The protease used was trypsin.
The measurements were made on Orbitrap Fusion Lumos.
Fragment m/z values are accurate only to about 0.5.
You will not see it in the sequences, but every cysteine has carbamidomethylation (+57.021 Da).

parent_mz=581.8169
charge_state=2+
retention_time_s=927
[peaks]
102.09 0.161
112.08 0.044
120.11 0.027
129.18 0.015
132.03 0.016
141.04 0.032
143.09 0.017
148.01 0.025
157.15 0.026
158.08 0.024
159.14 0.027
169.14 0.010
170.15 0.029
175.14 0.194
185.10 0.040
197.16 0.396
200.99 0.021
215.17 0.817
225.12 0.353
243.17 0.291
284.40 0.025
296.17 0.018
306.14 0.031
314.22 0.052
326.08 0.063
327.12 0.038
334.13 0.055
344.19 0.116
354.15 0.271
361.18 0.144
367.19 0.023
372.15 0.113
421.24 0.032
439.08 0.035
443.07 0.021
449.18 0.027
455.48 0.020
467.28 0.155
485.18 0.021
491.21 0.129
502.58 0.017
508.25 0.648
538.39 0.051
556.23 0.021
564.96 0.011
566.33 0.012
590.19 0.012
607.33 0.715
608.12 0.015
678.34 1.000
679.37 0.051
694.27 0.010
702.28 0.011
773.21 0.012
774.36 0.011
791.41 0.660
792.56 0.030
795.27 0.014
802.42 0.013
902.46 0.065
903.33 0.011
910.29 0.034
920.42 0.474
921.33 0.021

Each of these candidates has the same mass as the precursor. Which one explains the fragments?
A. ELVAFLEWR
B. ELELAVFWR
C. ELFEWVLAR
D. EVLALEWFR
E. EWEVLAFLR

Candidate B, ELELAVFWR. A count of matched b and y ions gives 5 for A, 12 for B, 4 for C, 3 for D and 1 for E.

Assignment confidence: high, 99%
Peak assignments:
* 102.09 = a1
* 120.11 = imm F
* 157.15 = y1-H2O
* 159.14 = imm W
* 175.14 = y1
* 215.17 = a2
* 225.12 = b2-H2O
* 243.17 = b2
* 344.19 = a3 or y2-NH3
* 354.15 = b3-H2O
* 361.18 = y2
* 372.15 = b3
* 467.28 = b4-H2O
* 485.18 = b4
* 491.21 = y3-NH3
* 508.25 = y3
* 538.39 = b5-H2O
* 556.23 = b5
* 607.33 = y4
* 678.34 = y5
* 679.37 = y5 iso1
* 791.41 = y6
* 792.56 = y6 iso1
* 802.42 = b7
* 902.46 = y7-H2O
* 903.33 = y7-H2O iso1
* 920.42 = y7
* 921.33 = y7 iso1